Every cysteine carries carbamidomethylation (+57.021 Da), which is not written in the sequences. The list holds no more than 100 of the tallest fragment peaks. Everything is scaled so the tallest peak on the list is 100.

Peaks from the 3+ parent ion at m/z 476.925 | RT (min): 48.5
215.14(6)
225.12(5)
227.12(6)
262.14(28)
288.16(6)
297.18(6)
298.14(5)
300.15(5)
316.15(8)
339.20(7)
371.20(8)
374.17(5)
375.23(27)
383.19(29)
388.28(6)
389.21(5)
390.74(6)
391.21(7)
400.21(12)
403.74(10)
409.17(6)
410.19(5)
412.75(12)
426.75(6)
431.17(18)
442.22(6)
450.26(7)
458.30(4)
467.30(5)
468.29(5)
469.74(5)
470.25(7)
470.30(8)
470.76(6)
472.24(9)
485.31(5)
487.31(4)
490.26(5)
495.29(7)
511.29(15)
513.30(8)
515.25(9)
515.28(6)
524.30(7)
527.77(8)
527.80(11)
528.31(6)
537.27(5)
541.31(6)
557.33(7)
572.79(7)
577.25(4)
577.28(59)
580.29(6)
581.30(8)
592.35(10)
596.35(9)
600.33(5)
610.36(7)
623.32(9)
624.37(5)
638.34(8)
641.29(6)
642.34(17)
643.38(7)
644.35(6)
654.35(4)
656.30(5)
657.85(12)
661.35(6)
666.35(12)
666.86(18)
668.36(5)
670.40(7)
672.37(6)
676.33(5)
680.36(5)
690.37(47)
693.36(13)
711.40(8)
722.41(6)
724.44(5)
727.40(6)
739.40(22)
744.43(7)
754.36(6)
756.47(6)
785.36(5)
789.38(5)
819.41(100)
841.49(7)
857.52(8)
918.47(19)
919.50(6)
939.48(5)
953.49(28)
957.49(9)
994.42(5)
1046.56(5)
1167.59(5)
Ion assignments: 262.14 is y2, 375.23 is y3, 490.26 is y4, 577.28 is y5, 690.37 is y6, 819.41 is y7, 918.47 is y8, 1046.56 is y9, 581.30 is y10^2, 666.35 is y12^2, 383.19 is b4, 511.29 is b5, 610.36 is b6, 739.40 is b7, 426.75 is b8^2, 527.77 is b10^2, 472.24 is y4-18, 672.37 is y6-18, 515.28 is y9-17^2, 572.79 is y10-17^2, 657.85 is y12-17^2, 592.35 is b6-18, 711.40 is a7, 298.14 is internal-ISD-18, 316.15 is internal-ISD, 470.30 is internal-KVEI, 666.86 is y12^2 isotope
Potential peptides:
* PGIDKVEISDLDK (almost certain)
Calculated mass: 1427.7508 Da | Measured neutral mass: 1427.753 Da | Order taken from the database: G2-I3, D12-K13

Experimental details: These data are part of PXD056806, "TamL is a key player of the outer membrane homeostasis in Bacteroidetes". Organism of origin: Flavobacterium johnsoniae. Sample conditions: medium: CYE medium. Protease for the digest: trypsin. The data come from timsTOF Pro.